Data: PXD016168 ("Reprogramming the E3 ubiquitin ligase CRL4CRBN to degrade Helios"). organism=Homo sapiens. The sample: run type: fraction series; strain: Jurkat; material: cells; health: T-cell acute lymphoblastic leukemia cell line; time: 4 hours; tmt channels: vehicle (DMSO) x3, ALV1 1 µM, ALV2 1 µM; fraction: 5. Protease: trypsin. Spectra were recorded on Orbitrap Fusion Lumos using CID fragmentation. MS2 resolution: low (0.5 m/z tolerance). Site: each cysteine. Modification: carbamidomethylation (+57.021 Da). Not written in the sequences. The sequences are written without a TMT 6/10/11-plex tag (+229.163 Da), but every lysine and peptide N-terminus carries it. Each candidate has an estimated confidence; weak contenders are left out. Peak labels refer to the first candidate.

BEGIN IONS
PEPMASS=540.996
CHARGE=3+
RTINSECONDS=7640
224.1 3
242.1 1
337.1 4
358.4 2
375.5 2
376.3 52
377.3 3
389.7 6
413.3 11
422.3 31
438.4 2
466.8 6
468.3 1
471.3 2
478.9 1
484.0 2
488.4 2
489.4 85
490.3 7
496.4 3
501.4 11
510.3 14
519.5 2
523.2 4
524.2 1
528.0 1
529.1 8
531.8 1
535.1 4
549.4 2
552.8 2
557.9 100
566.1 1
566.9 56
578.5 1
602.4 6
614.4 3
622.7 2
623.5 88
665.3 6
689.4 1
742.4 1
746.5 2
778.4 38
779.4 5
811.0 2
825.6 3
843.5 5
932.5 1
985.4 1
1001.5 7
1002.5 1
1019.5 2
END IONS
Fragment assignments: 376.3 = y1 +K, 489.4 = y2 +L, 602.4 = y3 +L, 746.5 = y5 +GS, 843.5 = y6 +P, 422.3 = y6^2+, 665.3 = b4, 778.4 = b5 +L, 389.7 = b5^2+, 438.4 = b6^2+ +P, 932.5 = b7 +G, 466.8 = b7^2+, 1019.5 = b8 +S, 510.3 = b8^2+, 566.9 = b9^2+ +L, 623.5 = b10^2+ +L, 825.6 = y6-H2O, 413.3 = y6-H2O^2+, 1001.5 = b8-H2O, 501.4 = b8-H2O^2+, 557.9 = b9-H2O^2+, 614.4 = b10-H2O^2+, 523.2 = a3, 535.1 = prec-H2O^3+, 377.3 = y1 M+1, 490.3 = y2 M+1, 779.4 = b5 M+1
Leading candidate: YASNLPGSLLK
Confidence: confident
Chemical formula: C69[13C]8H127N15[15N]2O20
Matched intensity: 92%
Source protein: Lysine-specific demethylase 2B (KDM2B, Q8NHM5)
Measured neutral mass: 1619.966 Da
Order not shown by the fragments: Y1-N4